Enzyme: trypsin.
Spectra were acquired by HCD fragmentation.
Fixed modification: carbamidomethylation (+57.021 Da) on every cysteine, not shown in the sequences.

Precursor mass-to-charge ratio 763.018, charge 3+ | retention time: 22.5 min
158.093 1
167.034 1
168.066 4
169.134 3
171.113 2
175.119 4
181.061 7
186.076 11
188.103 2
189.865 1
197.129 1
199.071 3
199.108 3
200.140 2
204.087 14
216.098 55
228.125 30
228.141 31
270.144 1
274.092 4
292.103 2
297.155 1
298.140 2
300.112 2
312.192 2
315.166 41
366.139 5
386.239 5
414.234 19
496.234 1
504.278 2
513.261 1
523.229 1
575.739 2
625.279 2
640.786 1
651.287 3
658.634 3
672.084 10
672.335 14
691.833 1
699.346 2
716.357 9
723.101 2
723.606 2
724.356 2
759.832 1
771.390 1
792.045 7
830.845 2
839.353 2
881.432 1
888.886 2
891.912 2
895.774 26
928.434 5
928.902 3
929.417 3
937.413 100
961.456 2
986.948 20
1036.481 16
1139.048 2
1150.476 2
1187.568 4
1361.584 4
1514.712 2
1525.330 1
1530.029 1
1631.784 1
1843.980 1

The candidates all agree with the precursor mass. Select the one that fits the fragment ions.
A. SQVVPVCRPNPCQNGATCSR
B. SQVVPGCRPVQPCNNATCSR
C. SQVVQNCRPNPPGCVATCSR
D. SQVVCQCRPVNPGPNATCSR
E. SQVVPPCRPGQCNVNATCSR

SQVVPVCRPNPCQNGATCSR, candidate A. The counts of b and y ions that match are 13 for A, 9 for B, 8 for C, 8 for D and 9 for E.

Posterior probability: 0.99
Fragment ions:
- y1-NH3, 158.093
- internal VP-CO, 169.134
- y1, 175.119
- a2, 188.103
- internal VP, 197.129
- b2-NH3, 199.071
- b2, 216.098
- b3-H2O, 297.155
- b3-NH3, 298.140
- b3, 315.166
- a4, 386.239
- b4, 414.234
- internal PVCR, 513.261
- y4, 523.229
- y10(2+), 575.739
- y6, 651.287
- internal PVCRPN, 724.356
- y14-NH3(2+), 830.845
- y14(2+), 839.353
- y15(2+), 888.886
- y16-NH3(2+), 928.902
- y16(2+), 937.413
- y17(2+), 986.948
- y18(2+), 1036.481
- y10, 1150.476